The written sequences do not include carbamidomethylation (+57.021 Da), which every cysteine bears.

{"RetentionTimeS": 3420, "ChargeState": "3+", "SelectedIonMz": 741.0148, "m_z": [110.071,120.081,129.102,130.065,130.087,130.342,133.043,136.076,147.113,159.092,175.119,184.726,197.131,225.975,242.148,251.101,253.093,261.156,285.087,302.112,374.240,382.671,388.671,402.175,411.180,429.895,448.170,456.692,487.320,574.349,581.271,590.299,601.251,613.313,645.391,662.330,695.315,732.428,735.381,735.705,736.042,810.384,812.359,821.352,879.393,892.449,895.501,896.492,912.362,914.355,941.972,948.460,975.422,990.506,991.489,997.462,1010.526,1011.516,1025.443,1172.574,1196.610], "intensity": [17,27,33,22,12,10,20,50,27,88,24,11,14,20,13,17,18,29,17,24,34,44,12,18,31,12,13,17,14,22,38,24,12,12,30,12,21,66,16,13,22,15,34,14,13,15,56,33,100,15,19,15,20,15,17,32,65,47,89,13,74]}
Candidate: DHSAGLNCGIWDYSASIINK, 0.99
Mods: only the fixed ones | Calculated monoisotopic mass: 2220.0270 Da | Bond coverage: 14 of 19 | Neutral mass: 2220.023 Da
What each peak is: 110.071 -> immonium H | 129.102 -> y1-H2O | 130.087 -> y1-NH3 | 133.043 -> immonium C(cam) | 136.076 -> immonium Y | 147.113 -> y1 | 159.092 -> immonium W | 251.101 -> internal-YS | 253.093 -> b2 | 261.156 -> y2 | 302.112 -> internal-WD | 374.240 -> y3 | 448.170 -> b9-NH3(2+) | 456.692 -> b9(2+) | 487.320 -> y4 | 574.349 -> y5 | 581.271 -> b6 | 590.299 -> y10-NH3(2+) | 645.391 -> y6 | 695.315 -> b7 | 732.428 -> y7 | 895.501 -> y8 | 912.362 -> b9 | 1010.526 -> y9 | 1025.443 -> b10 | 1196.610 -> y10

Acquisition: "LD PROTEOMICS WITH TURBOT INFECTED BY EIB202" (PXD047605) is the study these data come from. Species: Scophthalmus maximus. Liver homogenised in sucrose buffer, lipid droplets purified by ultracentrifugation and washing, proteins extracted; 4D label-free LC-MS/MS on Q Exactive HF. Sample conditions: material: liver lipid droplets; time: 48 hours post-injection; treatment: PBS injection (control). Peptides were produced with trypsin as the protease. Instrument and fragmentation method: Q Exactive HF, HCD.